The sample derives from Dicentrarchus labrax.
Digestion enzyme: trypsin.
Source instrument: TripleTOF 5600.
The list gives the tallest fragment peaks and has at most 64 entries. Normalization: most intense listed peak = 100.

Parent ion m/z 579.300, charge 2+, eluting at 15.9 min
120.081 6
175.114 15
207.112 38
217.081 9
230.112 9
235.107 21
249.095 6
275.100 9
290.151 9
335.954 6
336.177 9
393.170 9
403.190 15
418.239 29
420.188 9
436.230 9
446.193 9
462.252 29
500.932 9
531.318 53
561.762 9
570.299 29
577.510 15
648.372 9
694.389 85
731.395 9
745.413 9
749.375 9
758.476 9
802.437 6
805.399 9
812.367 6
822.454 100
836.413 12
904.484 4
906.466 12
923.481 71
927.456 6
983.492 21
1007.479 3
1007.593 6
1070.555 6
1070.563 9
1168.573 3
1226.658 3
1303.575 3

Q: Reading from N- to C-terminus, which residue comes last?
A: The residue is arginine (R).

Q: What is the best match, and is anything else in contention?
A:
1. SFTQYLKDR, 0.99

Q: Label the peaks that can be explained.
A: F immonium (120.081), a2 (207.112), internal TQ (230.112), b2 (235.107), y2 (290.151), y3 (418.239), y7(2+) (462.252), y4 (531.318), precursor-H2O(2+) (570.299), y5 (694.389), y6 (822.454), y7-NH3 (906.466), y7 (923.481), b8 (983.492), y8 (1070.563)

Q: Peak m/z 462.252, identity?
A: The ion observed at m/z 462.252 is y7(2+). It represents the last 7 residues (TQYLKDR), charge 2+.

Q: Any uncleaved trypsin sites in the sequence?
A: 1 found, after K7.

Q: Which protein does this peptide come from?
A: Fructose-bisphosphate aldolase (A0A8C4ERS3), residues 93 to 101; the same sequence is also encoded elsewhere (other genes: 3).

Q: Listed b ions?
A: b2 and b8.